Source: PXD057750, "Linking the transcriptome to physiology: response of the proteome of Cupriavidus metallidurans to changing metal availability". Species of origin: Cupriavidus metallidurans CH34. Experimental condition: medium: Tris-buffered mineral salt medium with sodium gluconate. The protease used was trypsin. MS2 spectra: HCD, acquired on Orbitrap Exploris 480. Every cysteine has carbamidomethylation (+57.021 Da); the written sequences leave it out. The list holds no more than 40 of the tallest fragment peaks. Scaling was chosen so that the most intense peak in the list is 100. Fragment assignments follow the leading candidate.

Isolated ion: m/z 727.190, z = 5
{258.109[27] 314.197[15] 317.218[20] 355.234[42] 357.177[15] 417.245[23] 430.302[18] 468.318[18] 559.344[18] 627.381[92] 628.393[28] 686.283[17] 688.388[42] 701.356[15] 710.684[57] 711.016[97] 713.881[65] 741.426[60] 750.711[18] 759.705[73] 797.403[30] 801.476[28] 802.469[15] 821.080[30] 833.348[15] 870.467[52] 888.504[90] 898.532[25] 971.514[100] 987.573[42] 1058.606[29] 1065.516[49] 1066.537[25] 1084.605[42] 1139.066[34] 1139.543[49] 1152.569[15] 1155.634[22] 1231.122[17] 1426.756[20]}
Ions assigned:
711.016  b18(3+) iso1
888.504  y8
759.705  b19(3+)
713.881  b12(2+)
710.684  b18(3+)
1065.516  b18(2+)
688.388  y6
355.234  int. ALAV
987.573  y9
1139.066  b19(2+)
797.403  b20(3+)
821.080  b21(3+)
1058.606  y10
801.476  y7
1426.756  b12
317.218  y3
430.302  y4
559.344  y5
1231.122  b21(2+)
Peptide matches:
  HVAQLVEENHLRW(+15.99)DSLGEFLALAVSLEELGIK: 0.35
Precursor neutral mass: 3630.914 Da